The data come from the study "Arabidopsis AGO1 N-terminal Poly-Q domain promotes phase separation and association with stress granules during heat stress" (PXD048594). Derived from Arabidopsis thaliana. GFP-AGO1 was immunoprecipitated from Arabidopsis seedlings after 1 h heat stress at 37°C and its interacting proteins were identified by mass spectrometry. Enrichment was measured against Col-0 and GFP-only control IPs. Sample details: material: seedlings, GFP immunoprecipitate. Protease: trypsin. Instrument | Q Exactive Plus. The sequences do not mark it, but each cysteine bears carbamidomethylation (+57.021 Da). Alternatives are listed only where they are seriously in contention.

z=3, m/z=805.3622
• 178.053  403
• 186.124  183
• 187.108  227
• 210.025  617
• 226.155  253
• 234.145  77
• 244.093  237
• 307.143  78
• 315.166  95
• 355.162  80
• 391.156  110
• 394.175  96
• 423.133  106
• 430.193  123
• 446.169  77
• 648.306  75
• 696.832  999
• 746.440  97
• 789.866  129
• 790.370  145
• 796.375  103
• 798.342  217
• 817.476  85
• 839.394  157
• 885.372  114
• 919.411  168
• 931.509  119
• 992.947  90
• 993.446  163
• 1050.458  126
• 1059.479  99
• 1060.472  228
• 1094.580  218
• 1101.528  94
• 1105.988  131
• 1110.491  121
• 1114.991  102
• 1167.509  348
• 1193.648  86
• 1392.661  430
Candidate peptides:
- SVQDFCVADPKGPQSPSGYSCK	99%
Chemical formula: C102H156N28O36S2 | Intensity explained: 66% | Cleavages seen: 14 of 21 | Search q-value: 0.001 | Neutral mass: 2413.065 Da | Stretches of unproven order: S1-V2, A8-D9, P13-Q14, P16-Y19, C21-K22
Annotation: [(307.143, "y2"), (394.175, "y3"), (798.342, "y7"), (885.372, "y8"), (1110.491, "y10"), (1167.509, "y11"), (648.306, "y12++"), (1392.661, "y13"), (696.832, "y13++"), (789.866, "y15++"), (839.394, "y16++"), (919.411, "y17++"), (992.947, "y18++"), (1050.458, "y19++"), (187.108, "b2"), (315.166, "b3"), (430.193, "b4"), (1105.988, "y20-NH3++"), (186.124, "KG internal"), (226.155, "PK internal"), (244.093, "QD internal"), (423.133, "DFC internal"), (446.169, "CVAD internal"), (790.370, "y15++ isotope"), (993.446, "y18++ isotope")]